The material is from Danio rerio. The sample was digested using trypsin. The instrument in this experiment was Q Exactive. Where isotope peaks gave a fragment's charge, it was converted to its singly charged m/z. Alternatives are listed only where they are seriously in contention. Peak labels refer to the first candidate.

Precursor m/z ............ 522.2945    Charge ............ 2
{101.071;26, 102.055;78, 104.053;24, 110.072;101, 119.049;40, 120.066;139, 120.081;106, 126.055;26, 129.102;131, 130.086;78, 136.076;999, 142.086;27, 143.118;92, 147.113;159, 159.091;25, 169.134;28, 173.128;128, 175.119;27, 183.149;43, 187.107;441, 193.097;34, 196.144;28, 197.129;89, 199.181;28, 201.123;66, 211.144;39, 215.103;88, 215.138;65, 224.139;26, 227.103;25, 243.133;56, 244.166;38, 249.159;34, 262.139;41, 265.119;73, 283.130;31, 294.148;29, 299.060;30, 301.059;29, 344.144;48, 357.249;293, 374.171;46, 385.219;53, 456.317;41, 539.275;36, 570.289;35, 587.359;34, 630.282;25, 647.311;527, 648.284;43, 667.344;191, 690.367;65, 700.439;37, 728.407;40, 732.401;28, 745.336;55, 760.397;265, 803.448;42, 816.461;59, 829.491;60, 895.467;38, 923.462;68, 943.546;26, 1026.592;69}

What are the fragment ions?
y1 147.113 | y3 357.249 | y4 456.317 | y5 587.359 | y6 700.439 | y7 829.491 | b2 215.103 | b3 344.144 | y1-H2O 129.102 | y1-NH3 130.086 | a2 187.107 | int. EIM 374.171 | E immonium 102.055 | M immonium 104.053

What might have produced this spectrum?
#1 DVEIMVPLK (secure, 99%)

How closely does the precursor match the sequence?
The error is +1.1 ppm relative to the theoretical m/z of 522.2939.

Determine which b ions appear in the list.
b2 and b3.

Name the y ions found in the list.
y1, y3, y4, y5, y6 and y7.

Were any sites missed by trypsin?
No site was missed.